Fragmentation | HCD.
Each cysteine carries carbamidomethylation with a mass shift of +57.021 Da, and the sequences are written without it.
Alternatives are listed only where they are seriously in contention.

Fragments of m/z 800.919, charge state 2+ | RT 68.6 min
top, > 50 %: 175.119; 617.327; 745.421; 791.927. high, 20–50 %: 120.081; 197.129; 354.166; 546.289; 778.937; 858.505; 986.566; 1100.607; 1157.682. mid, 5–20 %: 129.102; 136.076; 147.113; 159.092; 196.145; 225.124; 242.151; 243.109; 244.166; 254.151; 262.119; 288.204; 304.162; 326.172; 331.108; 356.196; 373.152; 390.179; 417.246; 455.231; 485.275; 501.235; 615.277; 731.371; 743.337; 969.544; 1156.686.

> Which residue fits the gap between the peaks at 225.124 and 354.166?
Spacing 129.042 -> glutamate (E), residue mass 129.043.

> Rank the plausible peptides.
1) (pyro)-QLEFNQIKAEIER, 99%

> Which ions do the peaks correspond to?
mz,ion
120.081,imm F
175.119,y1
197.129,a2
225.124,b2
242.151,int QI
243.109,int NQ
262.119,int FN
304.162,y2
326.172,a3
354.166,b3
356.196,int NQI
390.179,int FNQ
417.246,y3
485.275,y8-NH3++
501.235,b4
546.289,y4
615.277,b5
617.327,y5
743.337,b6
745.421,y6
858.505,y7
969.544,y8-NH3
986.566,y8
1100.607,y9